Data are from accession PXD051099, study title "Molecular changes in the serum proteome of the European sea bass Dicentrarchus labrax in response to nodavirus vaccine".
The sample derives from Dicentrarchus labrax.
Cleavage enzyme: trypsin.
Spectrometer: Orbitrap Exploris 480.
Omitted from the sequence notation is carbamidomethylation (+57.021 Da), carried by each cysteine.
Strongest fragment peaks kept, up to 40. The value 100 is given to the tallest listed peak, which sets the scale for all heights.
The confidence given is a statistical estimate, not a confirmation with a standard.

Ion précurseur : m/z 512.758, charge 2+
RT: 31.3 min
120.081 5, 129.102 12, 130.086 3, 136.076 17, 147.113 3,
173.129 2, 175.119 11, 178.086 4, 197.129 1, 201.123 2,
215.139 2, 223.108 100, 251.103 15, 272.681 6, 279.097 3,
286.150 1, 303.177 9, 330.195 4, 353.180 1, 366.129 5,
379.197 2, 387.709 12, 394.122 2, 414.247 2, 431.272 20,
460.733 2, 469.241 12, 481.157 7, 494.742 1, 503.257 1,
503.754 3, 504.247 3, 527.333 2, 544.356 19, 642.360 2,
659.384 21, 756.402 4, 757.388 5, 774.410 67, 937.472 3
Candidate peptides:
#1 SYDDIKQR: 99%
Modifications: none
Calculated mass: 1023.4985 Da
Backbone bonds with an ion: 7 of 7
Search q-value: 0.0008
Taxon: Dicentrarchus labrax
Observed mass: 1023.501 Da
Stretches of unproven order: none
Explained peaks: imm(Y) at 136.076, y1 at 175.119, a2 at 223.108, b2 at 251.103, y4(2+) at 272.681, internal-YD at 279.097, y2-17 at 286.150, y2 at 303.177, y5(2+) at 330.195, b3 at 366.129, y6-17(2+) at 379.197, y6(2+) at 387.709, internal-YDD at 394.122, y3-17 at 414.247, y3 at 431.272, y7(2+) at 469.241, b4 at 481.157, parent-18(2+) at 503.754, parent-17(2+) at 504.247, y4-17 at 527.333, y4 at 544.356, y5-17 at 642.360, y5 at 659.384, y6-18 at 756.402, y6-17 at 757.388, y6 at 774.410, y7 at 937.472